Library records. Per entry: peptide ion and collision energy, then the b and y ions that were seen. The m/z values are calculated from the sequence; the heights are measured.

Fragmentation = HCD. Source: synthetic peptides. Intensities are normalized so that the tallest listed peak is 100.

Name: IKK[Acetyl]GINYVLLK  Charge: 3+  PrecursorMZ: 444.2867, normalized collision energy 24
[
pk 147.113 28.0 (y1)
pk 236.678 3.0 (y4++)
pk 242.186 6.0 (b2)
pk 260.197 23.0 (y2)
pk 291.702 6.0 (b5++)
pk 318.210 10.0 (y5++)
pk 348.724 8.0 (b6++)
pk 373.281 61.0 (y3)
pk 375.231 8.0 (y6++)
pk 412.292 3.0 (b3)
pk 430.255 14.0 (b7++)
pk 469.313 13.0 (b4)
pk 472.349 59.0 (y4)
pk 479.790 9.0 (b8++)
pk 536.332 5.0 (b9++)
pk 545.337 21.0 (y9++)
pk 582.397 17.0 (b5)
pk 609.384 100.0 (y10++)
pk 635.413 57.0 (y5)
pk 696.440 16.0 (b6)
pk 749.456 40.0 (y6)
pk 859.504 14.0 (b7)
pk 862.540 1.0 (y7)
pk 919.561 4.0 (y8)
pk 958.572 9.0 (b8)
pk 1071.656 5.0 (b9)
pk 1089.667 2.0 (y9)
]

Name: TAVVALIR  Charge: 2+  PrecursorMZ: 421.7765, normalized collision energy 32
[
pk 173.092 73.0 (b2)
pk 175.119 22.0 (y1)
pk 272.160 16.0 (b3)
pk 288.203 5.0 (y2)
pk 371.229 1.0 (b4)
pk 401.287 13.0 (y3)
pk 472.324 77.0 (y4)
pk 571.393 100.0 (y5)
pk 670.461 78.0 (y6)
pk 741.498 10.0 (y7)
]

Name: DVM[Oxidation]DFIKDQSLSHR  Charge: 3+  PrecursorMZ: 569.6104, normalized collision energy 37
[
pk 175.119 54.0 (y1)
pk 200.109 3.0 (y3++)
pk 215.103 35.0 (b2)
pk 312.178 17.0 (y2)
pk 362.138 13.0 (b3)
pk 399.210 66.0 (y3)
pk 477.165 11.0 (b4)
pk 485.757 58.0 (y8++)
pk 512.294 41.0 (y4)
pk 542.299 25.0 (y9++)
pk 599.326 66.0 (y5)
pk 615.833 27.0 (y10++)
pk 673.347 28.0 (y11++)
pk 727.385 64.0 (y6)
pk 746.864 20.0 (y12++)
pk 842.411 100.0 (y7)
pk 970.506 77.0 (y8)
pk 1083.591 20.0 (y9)
pk 1230.659 4.0 (y10)
]

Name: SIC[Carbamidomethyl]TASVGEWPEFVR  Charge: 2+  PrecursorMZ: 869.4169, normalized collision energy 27
[
pk 175.119 8.0 (y1)
pk 201.123 5.0 (b2)
pk 274.187 4.0 (y2)
pk 361.154 12.0 (b3)
pk 421.256 3.0 (y3)
pk 462.202 5.0 (b4)
pk 533.239 3.0 (b5)
pk 550.298 2.0 (y4)
pk 620.271 4.0 (b6)
pk 647.351 48.0 (y5)
pk 719.339 3.0 (b7)
pk 769.359 6.0 (y13++)
pk 776.361 2.0 (b8)
pk 833.430 33.0 (y6)
pk 905.403 3.0 (b9)
pk 962.473 14.0 (y7)
pk 1019.495 100.0 (y8)
pk 1091.483 2.0 (b10)
pk 1118.563 22.0 (y9)
pk 1205.595 47.0 (y10)
pk 1276.632 16.0 (y11)
pk 1377.680 14.0 (y12)
pk 1537.710 4.0 (y13)
]

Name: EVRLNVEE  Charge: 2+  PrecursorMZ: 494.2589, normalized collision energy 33
[
pk 148.060 64.0 (y1)
pk 229.118 10.0 (b2)
pk 277.103 5.0 (y2)
pk 306.677 3.0 (b5++)
pk 385.219 12.0 (b3)
pk 498.303 5.0 (b4)
pk 612.346 100.0 (b5)
pk 711.415 79.0 (b6)
pk 759.400 10.0 (y6)
pk 840.457 54.0 (b7)
pk 858.468 2.0 (y7)
]

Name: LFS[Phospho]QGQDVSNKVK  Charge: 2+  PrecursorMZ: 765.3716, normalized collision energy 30
[
pk 147.113 45.0 (y1)
pk 246.181 43.0 (y2)
pk 261.160 45.0 (b2)
pk 374.276 16.0 (y3)
pk 428.158 21.0 (b3)
pk 459.256 10.0 (y8++)
pk 487.767 12.0 (y9++)
pk 488.319 18.0 (y4)
pk 551.796 35.0 (y10++)
pk 556.217 3.0 (b4)
pk 575.351 84.0 (y5)
pk 613.238 4.0 (b5)
pk 635.295 42.0 (y11++)
pk 674.420 58.0 (y6)
pk 708.830 5.0 (y12++)
pk 789.446 52.0 (y7)
pk 856.324 7.0 (b7)
pk 917.505 39.0 (y8)
pk 974.527 100.0 (y9)
pk 1102.585 32.0 (y10)
pk 1269.583 15.0 (y11)
pk 1383.630 5.0 (b12)
]

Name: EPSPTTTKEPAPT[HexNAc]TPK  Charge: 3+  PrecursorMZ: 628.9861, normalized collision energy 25
[
pk 227.103 4.0 (b2)
pk 244.166 7.0 (y2)
pk 314.135 1.0 (b3)
pk 373.700 49.0 (y5++)
pk 421.716 3.0 (b8++)
pk 457.745 39.0 (y7++)
pk 486.238 2.0 (b9++)
pk 522.266 1.0 (y8++)
pk 570.283 2.0 (b11++)
pk 586.314 12.0 (y9++)
pk 636.838 6.0 (y10++)
pk 649.340 4.0 (y4)
pk 687.362 11.0 (y11++)
pk 737.885 4.0 (y12++)
pk 746.393 100.0 (y5)
pk 786.412 19.0 (y13++)
pk 817.430 9.0 (y6)
pk 829.928 18.0 (y14++)
pk 842.425 26.0 (b8)
pk 914.483 30.0 (y7)
pk 971.468 4.0 (b9)
pk 1043.526 1.0 (y8)
]

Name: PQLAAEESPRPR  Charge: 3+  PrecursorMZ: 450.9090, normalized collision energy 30
[
pk 175.119 2.0 (y1)
pk 226.119 29.0 (b2)
pk 263.166 2.0 (y4++)
pk 272.172 5.0 (y2)
pk 306.682 12.0 (y5++)
pk 339.203 6.0 (b3)
pk 371.204 10.0 (y6++)
pk 435.725 5.0 (y7++)
pk 471.244 16.0 (y8++)
pk 481.277 1.0 (b5)
pk 506.762 49.0 (y9++)
pk 525.326 3.0 (y4)
pk 563.304 100.0 (y10++)
pk 610.320 3.0 (b6)
pk 612.358 4.0 (y5)
pk 627.333 47.0 (y11++)
pk 741.400 2.0 (y6)
pk 870.443 2.0 (y7)
pk 941.480 2.0 (y8)
pk 1012.517 2.0 (y9)
]

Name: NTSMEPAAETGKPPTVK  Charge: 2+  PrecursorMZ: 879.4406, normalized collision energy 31
[
pk 147.113 3.0 (y1)
pk 216.098 40.0 (b2)
pk 246.181 2.0 (y2)
pk 303.130 10.0 (b3)
pk 347.229 1.0 (y3)
pk 434.170 6.0 (b4)
pk 444.282 5.0 (y4)
pk 514.293 3.0 (y10++)
pk 541.334 87.0 (y5)
pk 563.213 11.0 (b5)
pk 598.338 39.0 (y12++)
pk 662.859 3.0 (y13++)
pk 669.429 2.0 (y6)
pk 726.451 10.0 (y7)
pk 728.379 1.0 (y14++)
pk 731.303 1.0 (b7)
pk 771.895 5.0 (y15++)
pk 802.340 3.0 (b8)
pk 822.419 2.0 (y16++)
pk 827.499 17.0 (y8)
pk 931.383 2.0 (b9)
pk 956.541 13.0 (y9)
pk 1027.578 12.0 (y10)
pk 1098.615 7.0 (y11)
pk 1195.668 100.0 (y12)
pk 1324.711 14.0 (y13)
pk 1455.751 5.0 (y14)
pk 1542.783 6.0 (y15)
]

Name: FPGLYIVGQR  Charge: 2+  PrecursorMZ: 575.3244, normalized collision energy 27
[
pk 175.119 3.0 (y1)
pk 245.128 11.0 (b2)
pk 302.150 11.0 (b3)
pk 360.199 14.0 (y3)
pk 415.234 11.0 (b4)
pk 459.267 18.0 (y4)
pk 501.790 100.0 (y9++)
pk 572.352 24.0 (y5)
pk 578.297 6.0 (b5)
pk 691.381 4.0 (b6)
pk 735.415 45.0 (y6)
pk 790.450 2.0 (b7)
pk 848.499 8.0 (y7)
pk 905.520 37.0 (y8)
pk 1002.573 7.0 (y9)
]

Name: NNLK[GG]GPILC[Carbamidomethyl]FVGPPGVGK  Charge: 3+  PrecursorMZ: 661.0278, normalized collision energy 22
[
pk 147.113 2.0 (y1)
pk 204.134 8.0 (y2)
pk 229.093 19.0 (b2)
pk 277.668 3.0 (y6++)
pk 303.203 1.0 (y3)
pk 342.177 16.0 (b3)
pk 355.713 5.0 (y8++)
pk 360.224 1.0 (y4)
pk 426.240 4.0 (b7++)
pk 429.248 3.0 (y9++)
pk 457.277 3.0 (y5)
pk 482.782 7.0 (b8++)
pk 509.263 18.0 (y10++)
pk 554.330 41.0 (y6)
pk 562.798 15.0 (b9++)
pk 565.805 9.0 (y11++)
pk 584.315 11.0 (b4)
pk 611.351 100.0 (y7)
pk 636.332 19.0 (b10++)
pk 641.337 3.0 (b5)
pk 670.873 5.0 (y13++)
pk 685.866 16.0 (b11++)
pk 699.384 18.0 (y14++)
pk 710.420 45.0 (y8)
pk 714.377 9.0 (b12++)
pk 738.389 1.0 (b6)
pk 820.453 33.0 (y15++)
pk 851.473 14.0 (b7)
pk 857.488 27.0 (y9)
pk 876.995 21.0 (y16++)
pk 889.475 4.0 (b16++)
pk 934.017 2.0 (y17++)
pk 964.557 13.0 (b8)
pk 1017.519 16.0 (y10)
pk 1124.588 8.0 (b9)
pk 1130.603 3.0 (y11)
pk 1271.656 4.0 (b10)
pk 1370.725 1.0 (b11)
]

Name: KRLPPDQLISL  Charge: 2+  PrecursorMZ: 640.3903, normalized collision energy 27
[
pk 132.102 3.0 (y1)
pk 219.134 24.0 (y2)
pk 285.203 2.0 (b2)
pk 332.218 5.0 (y3)
pk 398.287 5.0 (b3)
pk 418.243 13.0 (b7++)
pk 445.302 1.0 (y4)
pk 474.785 93.0 (b8++)
pk 495.340 2.0 (b4)
pk 531.327 100.0 (b9++)
pk 573.361 5.0 (y5)
pk 574.843 36.0 (b10++)
pk 707.420 19.0 (b6)
pk 835.478 10.0 (b7)
pk 882.493 6.0 (y8)
pk 948.562 30.0 (b8)
pk 995.577 2.0 (y9)
pk 1061.647 18.0 (b9)
pk 1151.678 2.0 (y10)
]